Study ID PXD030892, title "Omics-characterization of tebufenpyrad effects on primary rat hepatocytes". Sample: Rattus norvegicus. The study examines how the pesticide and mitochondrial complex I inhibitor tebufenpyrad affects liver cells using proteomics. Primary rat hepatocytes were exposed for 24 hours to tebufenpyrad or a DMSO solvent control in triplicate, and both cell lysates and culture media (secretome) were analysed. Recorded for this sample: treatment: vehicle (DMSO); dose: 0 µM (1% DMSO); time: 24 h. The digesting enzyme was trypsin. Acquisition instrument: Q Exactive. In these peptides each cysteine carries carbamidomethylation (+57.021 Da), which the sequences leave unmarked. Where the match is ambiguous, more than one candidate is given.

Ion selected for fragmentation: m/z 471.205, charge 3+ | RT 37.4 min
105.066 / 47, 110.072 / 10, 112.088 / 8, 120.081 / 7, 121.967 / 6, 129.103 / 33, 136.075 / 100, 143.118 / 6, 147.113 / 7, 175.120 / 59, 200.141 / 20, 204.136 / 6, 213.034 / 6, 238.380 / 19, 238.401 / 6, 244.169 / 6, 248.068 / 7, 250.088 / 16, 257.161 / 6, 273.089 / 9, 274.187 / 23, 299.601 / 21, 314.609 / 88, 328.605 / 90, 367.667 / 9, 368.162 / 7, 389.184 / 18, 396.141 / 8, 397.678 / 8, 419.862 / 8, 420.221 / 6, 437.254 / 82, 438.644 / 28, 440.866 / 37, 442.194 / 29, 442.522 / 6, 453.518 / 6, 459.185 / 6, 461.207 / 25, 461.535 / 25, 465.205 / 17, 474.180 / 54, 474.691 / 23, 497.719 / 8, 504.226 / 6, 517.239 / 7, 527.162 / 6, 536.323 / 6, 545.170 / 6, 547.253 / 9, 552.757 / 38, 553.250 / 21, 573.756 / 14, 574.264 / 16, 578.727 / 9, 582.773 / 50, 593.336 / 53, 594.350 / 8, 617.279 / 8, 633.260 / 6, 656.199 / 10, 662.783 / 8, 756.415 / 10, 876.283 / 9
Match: SCAVAEYGVYVR + a calcium ion in place of two protons (+37.947 Da) (site open)
Posterior probability: 90%
Species: Rattus norvegicus | Observed mass: 1410.593 Da
Interpreted peaks:
| m/z | ion |
|---|---|
| 112.088 | Imm-R-NH3 |
| 136.075 | Imm-Y |
| 175.120 | y1 |
| 248.068 | b2 |
| 257.161 | y2-NH3 |
| 274.187 | y2 |
| 420.221 | y3-NH3 |
| 437.254 | y3 |
| 442.194 | y11(3+) |
| 465.205 | precursor-H2O(3+) |
| 497.719 | y8(2+) |
| 536.323 | y4 |
| 547.253 | y9(2+) |
| 573.756 | y10-H2O(2+) |
| 574.264 | y10-NH3(2+) |
| 582.773 | y10(2+) |
| 593.336 | y5 |
| 656.199 | b6 |
| 662.783 | y11(2+) |
| 756.415 | y6 |
| 876.283 | b8 |